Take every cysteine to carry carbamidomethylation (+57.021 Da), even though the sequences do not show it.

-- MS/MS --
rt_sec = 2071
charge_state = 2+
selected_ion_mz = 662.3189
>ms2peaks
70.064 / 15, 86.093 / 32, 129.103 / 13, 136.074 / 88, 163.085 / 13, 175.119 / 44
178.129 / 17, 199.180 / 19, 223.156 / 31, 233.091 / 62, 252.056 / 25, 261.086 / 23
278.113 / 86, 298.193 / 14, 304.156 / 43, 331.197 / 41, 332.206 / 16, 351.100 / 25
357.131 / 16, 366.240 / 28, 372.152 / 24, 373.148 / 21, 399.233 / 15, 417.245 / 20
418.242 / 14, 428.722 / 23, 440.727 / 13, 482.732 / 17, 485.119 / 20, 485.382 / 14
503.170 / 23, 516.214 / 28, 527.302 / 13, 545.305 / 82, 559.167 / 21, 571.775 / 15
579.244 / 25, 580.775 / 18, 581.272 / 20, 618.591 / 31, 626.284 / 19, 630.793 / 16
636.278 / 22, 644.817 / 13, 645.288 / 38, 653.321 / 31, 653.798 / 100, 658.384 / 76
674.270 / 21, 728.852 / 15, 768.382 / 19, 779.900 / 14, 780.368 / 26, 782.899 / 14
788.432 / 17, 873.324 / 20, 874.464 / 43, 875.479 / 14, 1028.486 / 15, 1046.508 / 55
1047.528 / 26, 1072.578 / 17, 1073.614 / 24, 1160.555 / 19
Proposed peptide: YNGDSELQLER - highly likely, 90%
Chemical formula: C55H86N16O22
Theoretical neutral mass: 1322.6103 Da
Error: +9.8 ppm
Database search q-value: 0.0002
Protein: Tubulin beta chain (L484_023628, W9RGU1)
Order taken from the database: G3-D4, S5-E6
Peak annotations: 136.074 is Imm-Y, 175.119 is y1, 261.086 is b2-17, 278.113 is b2, 304.156 is y2, 399.233 is y3-18, 417.245 is y3, 428.722 is y7-18^2, 527.302 is y4-18, 545.305 is y4, 571.775 is y10-18^2, 580.775 is y10^2, 581.272 is y10^2 13C, 653.798 is precursor-17^2, 658.384 is y5, 874.464 is y7, 1028.486 is y9-18, 1046.508 is y9, 1160.555 is y10

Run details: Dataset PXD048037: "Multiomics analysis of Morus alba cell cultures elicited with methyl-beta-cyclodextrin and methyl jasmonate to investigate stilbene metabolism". The biological source of the sample is Morus alba. Sample conditions: material: suspension culture cells; extract: total protein, phenol extraction, tryptic digest; treatment: control (unelicited); time: 24 h. Enzyme: trypsin. The instrument in this experiment was 6550 iFunnel Q-TOF LC/MS; ions were fragmented by CID.